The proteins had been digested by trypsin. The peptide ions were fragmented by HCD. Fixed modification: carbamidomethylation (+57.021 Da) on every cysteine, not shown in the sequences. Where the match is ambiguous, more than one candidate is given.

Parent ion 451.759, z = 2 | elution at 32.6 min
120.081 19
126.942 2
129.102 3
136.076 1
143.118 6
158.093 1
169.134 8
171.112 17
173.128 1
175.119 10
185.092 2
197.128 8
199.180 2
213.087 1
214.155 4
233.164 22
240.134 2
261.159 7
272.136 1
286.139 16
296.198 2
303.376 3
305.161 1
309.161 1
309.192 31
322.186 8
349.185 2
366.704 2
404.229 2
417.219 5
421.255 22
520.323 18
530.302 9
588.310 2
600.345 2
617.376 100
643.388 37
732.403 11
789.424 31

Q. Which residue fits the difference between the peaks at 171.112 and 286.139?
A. Delta = 115.027; match: aspartate (D) (residue mass 115.027).

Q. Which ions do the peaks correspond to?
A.
y1	175.119
y2	322.186
y3	421.255
y4	520.323
y5	617.376
y5 2+	309.192
y6	732.403
y6 2+	366.704
y7	789.424
b2	171.112
b3	286.139
y1-NH3	158.093
y2-NH3	305.161
y3-NH3	404.229
y5-NH3	600.345
a2	143.118
PV-CO internal	169.134
DP-CO internal	185.092
PV internal	197.128
DP internal	213.087
PVV internal	296.198
Imm-F	120.081

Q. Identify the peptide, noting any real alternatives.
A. {"LGDPVVFR": "99%"}

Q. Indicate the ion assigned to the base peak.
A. Ion: y5. m/z: 617.376. Corresponds to the last 5 residues (PVVFR), charge 1+.